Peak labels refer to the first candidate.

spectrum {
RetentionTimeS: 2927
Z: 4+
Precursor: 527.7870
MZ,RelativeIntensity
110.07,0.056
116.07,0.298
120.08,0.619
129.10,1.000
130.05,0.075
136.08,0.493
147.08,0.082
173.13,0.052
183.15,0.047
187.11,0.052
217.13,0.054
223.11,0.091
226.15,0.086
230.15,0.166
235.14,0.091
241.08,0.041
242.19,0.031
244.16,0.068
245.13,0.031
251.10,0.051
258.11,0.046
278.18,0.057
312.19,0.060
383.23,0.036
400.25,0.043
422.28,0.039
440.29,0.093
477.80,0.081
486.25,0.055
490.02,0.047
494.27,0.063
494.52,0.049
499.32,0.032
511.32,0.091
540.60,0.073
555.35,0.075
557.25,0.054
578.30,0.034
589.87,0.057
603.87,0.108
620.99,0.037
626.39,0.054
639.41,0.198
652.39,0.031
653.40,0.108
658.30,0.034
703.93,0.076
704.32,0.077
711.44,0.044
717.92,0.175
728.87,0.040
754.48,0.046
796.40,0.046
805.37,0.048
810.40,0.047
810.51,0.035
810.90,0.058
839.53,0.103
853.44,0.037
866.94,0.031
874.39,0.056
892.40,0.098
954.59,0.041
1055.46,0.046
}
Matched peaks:
* 116.07 = y1+
* 120.08 = imm. F
* 136.08 = imm. Y
* 217.13 = a2+
* 226.15 = y2-H2O+
* 244.16 = y2+
* 245.13 = b2+
* 278.18 = y5++
* 312.19 = internal-PLT
* 383.23 = internal-APLT
* 400.25 = internal-SLKA
* 440.29 = y4-H2O+
* 477.80 = y9++
* 555.35 = y5+
* 557.25 = internal-PKESD
* 626.39 = y6+
* 652.39 = y12++
* 658.30 = internal-PKESDT
* 704.32 = b6+
* 754.48 = y7+
* 805.37 = b7+
* 874.39 = b8-H2O+
* 892.40 = b8+
* 954.59 = y9+
* 1055.46 = b9+
Candidate: FPKESDTSYVSLKAPLTKP 0.99
Calculated monoisotopic mass: 2107.1201 Da | From protein: C-reactive protein (CRP, P02741) | Measured neutral mass: 2107.119 Da | Stretches of unproven order: F1-P2, K3-D6, S11-L12, P15-T17

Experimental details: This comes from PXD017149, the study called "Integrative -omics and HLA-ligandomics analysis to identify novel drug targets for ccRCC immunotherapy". The sample was prepared from Homo sapiens. Experimental condition: material: tumor tissue; clinical group: clear cell renal cell carcinoma; extract: HLA class II peptides (Tü39 and L243 immunoprecipitation). Digestion protocol: none (no protease). Instrument used: LTQ Orbitrap. Fragmentation used: HCD.